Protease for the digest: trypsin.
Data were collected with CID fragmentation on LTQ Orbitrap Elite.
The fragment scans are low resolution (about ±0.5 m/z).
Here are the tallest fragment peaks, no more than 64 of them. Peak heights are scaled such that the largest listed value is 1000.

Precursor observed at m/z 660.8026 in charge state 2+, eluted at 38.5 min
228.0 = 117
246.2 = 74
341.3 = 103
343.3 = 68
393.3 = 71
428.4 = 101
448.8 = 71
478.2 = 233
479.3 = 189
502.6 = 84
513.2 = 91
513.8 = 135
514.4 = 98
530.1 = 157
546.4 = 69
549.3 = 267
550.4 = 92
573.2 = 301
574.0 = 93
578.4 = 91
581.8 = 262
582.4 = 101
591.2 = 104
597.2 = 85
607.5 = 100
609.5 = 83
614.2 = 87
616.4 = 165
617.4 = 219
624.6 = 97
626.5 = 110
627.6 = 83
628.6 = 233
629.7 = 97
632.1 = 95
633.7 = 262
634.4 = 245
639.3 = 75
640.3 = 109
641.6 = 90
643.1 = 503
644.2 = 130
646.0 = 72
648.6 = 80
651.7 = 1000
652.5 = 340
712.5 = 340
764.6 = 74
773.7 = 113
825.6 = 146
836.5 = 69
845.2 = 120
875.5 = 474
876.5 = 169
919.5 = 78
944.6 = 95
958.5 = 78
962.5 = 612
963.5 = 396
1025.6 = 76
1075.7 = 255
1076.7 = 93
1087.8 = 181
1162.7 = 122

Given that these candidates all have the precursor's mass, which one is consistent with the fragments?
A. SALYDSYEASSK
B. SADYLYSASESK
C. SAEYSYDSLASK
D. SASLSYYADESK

Choose D, SASLSYYADESK.

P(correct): 0.99
Fragment annotation:
- 246.2: b3
- 341.3: b4-H2O
- 428.4: b5-H2O
- 478.2: y4
- 549.3: y5
- 550.4: y5 iso1
- 581.8: y10^2+
- 609.5: b6
- 617.4: y11^2+
- 651.7: prec-H2O^2+
- 712.5: y6
- 825.6: b8-H2O
- 875.5: y7
- 876.5: y7 iso1
- 944.6: y8-H2O
- 958.5: b9
- 962.5: y8
- 963.5: y8 iso1
- 1075.7: y9
- 1076.7: y9 iso1
- 1087.8: b10
- 1162.7: y10